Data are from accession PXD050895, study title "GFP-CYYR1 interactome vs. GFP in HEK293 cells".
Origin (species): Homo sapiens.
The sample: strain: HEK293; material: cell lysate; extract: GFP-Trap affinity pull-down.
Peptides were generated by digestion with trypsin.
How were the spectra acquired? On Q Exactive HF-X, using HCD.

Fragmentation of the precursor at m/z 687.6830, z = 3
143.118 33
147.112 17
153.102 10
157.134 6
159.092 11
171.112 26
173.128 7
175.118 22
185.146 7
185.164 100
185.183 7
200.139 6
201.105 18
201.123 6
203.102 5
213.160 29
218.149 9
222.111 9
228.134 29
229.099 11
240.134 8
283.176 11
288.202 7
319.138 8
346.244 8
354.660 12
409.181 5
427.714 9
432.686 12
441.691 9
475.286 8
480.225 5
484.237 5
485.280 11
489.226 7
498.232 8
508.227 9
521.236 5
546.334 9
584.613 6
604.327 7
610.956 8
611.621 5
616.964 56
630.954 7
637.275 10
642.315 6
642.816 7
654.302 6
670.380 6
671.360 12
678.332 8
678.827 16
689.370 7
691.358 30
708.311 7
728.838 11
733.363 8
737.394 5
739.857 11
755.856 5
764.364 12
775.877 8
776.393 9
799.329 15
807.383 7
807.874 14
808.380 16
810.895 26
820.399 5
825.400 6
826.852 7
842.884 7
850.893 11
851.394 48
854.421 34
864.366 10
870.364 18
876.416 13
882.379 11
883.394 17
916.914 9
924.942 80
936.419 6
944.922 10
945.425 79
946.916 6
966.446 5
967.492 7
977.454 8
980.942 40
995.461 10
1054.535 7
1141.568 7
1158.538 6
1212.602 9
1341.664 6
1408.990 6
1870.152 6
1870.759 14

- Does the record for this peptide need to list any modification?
  Negative.

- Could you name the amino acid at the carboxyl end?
  K (lysine).

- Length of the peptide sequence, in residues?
  19 amino acid residues.

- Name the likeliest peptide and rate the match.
  1) LVPMAAHEASSLYSEEKAK - 0.99

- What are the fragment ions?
  y1 (147.112), a2 (185.164), y2-18 (200.139), y2-17 (201.123), b2 (213.160), y2 (218.149), y3 (346.244), int. AAHE (409.181), y7(2+) (427.714), y4 (475.286), y16(3+) (584.613), y5 (604.327), y17(3+) (616.964), int. PMAAHE (637.275), y6 (691.358), y13(2+) (739.857), y15(2+) (810.895), y7 (854.421), y16(2+) (876.416), y17(2+) (924.942), y8 (967.492), y9 (1054.535), y10 (1141.568), y11 (1212.602), y12 (1341.664)